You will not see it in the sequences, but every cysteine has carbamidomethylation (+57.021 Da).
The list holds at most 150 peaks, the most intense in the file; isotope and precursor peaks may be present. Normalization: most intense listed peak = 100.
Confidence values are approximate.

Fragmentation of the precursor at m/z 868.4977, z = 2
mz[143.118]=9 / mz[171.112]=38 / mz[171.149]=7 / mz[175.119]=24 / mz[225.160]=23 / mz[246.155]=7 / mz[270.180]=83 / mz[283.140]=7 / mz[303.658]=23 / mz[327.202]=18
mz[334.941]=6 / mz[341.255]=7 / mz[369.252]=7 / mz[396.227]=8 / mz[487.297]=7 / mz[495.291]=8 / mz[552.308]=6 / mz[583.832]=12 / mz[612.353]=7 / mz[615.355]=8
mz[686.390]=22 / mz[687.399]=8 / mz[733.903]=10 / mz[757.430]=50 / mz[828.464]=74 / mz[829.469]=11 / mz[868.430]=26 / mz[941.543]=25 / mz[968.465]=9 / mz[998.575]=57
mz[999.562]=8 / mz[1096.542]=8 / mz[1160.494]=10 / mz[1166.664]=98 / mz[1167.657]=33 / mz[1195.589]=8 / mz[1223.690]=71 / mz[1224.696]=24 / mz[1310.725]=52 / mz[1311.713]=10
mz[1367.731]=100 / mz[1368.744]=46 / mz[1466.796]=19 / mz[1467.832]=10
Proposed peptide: VAVVGSGPAGLAAAQQLAR
Conf.: 99%
Modified residues: none | Precursor mass error: +3.9 ppm | Intensity explained: 85% | Cleavages seen: 15 of 18 | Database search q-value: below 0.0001 | Neutral mass: 1734.981 Da
Peak labels: y1 175.119, y2 246.155, y4 487.297, y5 615.355, y6 686.390, y7 757.430, y8 828.464, y9 941.543, y10 998.575, y12 1166.664, y12++ 583.832, y13 1223.690, y14 1310.725, y15 1367.731, y16 1466.796, y16++ 733.903, b2 171.112, b3 270.180, b4 369.252, b6-H2O 495.291, b7-H2O 552.308, a2 143.118, a4 341.255, GPAG internal 283.140, AVVG internal 327.202, y6 isotope 687.399, y8 isotope 829.469, y12 isotope 1167.657, y13 isotope 1224.696, y15 isotope 1368.744

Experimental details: Derived from Burkholderia sp. H5.7(2011). Recorded for this sample: strain: SRS-46; genome: SAMN08567954; material: cells; treatment: uranyl nitrate; dose: 1000 µM uranium; time: 1 day; medium: 4 M medium with 0.04% yeast extract. The protease used was trypsin. Which instrument? Q Exactive.